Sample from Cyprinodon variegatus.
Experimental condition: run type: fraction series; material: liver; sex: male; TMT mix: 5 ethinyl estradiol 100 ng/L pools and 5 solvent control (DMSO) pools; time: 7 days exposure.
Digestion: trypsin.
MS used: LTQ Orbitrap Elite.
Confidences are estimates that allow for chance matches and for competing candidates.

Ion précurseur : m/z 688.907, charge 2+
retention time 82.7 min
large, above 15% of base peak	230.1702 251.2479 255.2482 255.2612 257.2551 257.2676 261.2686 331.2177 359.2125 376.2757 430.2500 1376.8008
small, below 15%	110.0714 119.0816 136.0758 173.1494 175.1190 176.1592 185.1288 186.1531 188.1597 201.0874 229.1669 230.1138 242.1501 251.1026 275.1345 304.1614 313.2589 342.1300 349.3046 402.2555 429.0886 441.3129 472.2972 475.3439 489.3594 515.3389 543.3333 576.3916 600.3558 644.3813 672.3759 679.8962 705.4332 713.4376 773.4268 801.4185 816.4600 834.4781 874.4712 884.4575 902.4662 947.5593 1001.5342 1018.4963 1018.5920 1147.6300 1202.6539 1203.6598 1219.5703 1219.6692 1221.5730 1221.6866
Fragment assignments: {"intact tag": 230.1702, "a1": 331.2177, "b1": 359.2125, "y1": 376.2757, "a2": 402.2555, "b2": 430.2500, "y2": 475.3439, "a3": 515.3389, "b3": 543.3333, "y3": 576.3916, "a4": 644.3813, "b4": 672.3759, "p-H2O++": 679.8962, "y4": 705.4332, "a5": 773.4268, "b5": 801.4185, "y5-H2O": 816.4600, "y5": 834.4781, "a6": 874.4712, "b6-H2O": 884.4575, "b6": 902.4662, "y6": 947.5593, "b7": 1001.5342, "y7": 1018.5920, "p": 1376.8008}
Sequences that fit:
1. [+229.1629]-EAIEETVK[+229.1629] (prob. 99%)
Modified residues: a TMT 6/10/11-plex tag on the N-terminus and a TMT 6/10/11-plex tag on K8
Elemental formula: C55[13C]8H107N11[15N]2O20
Calculated mass: 1375.7964 Da
Share of listed intensity explained: 41%
Measured neutral mass: 1375.799 Da
Stretches of unproven order: none